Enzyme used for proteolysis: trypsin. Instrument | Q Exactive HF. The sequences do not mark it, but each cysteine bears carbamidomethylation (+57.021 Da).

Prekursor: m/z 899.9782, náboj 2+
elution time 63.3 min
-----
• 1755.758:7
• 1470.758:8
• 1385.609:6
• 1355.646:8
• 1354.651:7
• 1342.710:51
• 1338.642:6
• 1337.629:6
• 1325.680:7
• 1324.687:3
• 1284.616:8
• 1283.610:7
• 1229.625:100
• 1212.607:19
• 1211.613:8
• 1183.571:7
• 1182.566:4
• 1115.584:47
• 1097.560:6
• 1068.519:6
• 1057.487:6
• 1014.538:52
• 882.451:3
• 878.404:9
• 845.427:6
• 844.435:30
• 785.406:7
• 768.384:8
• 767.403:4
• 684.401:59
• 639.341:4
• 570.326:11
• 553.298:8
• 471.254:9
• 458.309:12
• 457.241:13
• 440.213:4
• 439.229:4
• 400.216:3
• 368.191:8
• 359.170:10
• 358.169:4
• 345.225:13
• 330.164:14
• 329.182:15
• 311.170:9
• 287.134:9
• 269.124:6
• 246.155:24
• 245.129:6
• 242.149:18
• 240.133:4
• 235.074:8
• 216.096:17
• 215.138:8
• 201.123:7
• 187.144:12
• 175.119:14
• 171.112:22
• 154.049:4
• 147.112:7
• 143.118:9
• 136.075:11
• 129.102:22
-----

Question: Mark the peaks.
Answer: y1+ = 175.119, y2+ = 246.155, y3+ = 345.225, y4+ = 458.309, y6+ = 684.401, y7+ = 844.435, y9+ = 1014.538, y10+ = 1115.584, y11+ = 1229.625, y12+ = 1342.710, y13+ = 1470.758, b2+ = 171.112, b3+ = 242.149, b4+ = 329.182, b5+ = 457.241, b6+ = 570.326, b8+ = 785.406, b12+ = 1212.607, y11-H2O+ = 1211.613, y12-H2O+ = 1324.687, y12-NH3+ = 1325.680, b4-H2O+ = 311.170, b5-H2O+ = 439.229, b5-NH3+ = 440.213, b6-NH3+ = 553.298, b8-H2O+ = 767.403, b8-NH3+ = 768.384, a2+ = 143.118, internal-TL-CO = 187.144, internal-TL = 215.138, internal-SQ = 216.096, internal-ASQ-H2O = 269.124, internal-ASQ = 287.134, internal-AASQ = 358.169, internal-ASQL = 400.216

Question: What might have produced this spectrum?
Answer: VAASQLNTLGCPELVAR (confidence 99%)

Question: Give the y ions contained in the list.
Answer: y1, y2, y3, y4, y6, y7, y9, y10, y11, y12 and y13.

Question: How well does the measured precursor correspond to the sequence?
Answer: We calculate m/z 899.9776, so the error is +0.6 ppm.

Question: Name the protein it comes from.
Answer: protein O-GlcNAc transferase (A0A7M7LV60), residues 1024 to 1040 (not unique: other genes encoding it, 4).